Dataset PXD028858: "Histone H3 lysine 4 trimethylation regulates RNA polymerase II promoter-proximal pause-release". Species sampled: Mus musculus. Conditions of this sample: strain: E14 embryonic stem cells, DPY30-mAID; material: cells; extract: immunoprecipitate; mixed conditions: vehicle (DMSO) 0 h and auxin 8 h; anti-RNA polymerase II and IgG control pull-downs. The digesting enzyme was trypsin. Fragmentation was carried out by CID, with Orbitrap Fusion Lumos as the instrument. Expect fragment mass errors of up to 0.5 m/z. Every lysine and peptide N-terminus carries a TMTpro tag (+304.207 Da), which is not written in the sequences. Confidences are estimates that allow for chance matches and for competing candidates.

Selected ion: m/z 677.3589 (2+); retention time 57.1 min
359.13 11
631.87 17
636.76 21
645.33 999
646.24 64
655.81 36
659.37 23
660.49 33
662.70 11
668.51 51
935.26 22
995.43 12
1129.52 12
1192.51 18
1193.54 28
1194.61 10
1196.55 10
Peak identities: 359.13 y3 +AIR; 935.26 y8; 995.43 b6; 668.51 prec-H2O++
Possible identities:
1) NAM(ox)TQEAIR	0.90
Modifications: oxidation on M3
Mass error: -0.8 ppm
Explained intensity: 7%
Protein: Transcription elongation factor A protein 3 (Tcea3, P23881)
Protein positions: 284-292
Protein's organism: Mus musculus
Neutral mass: 1352.703 Da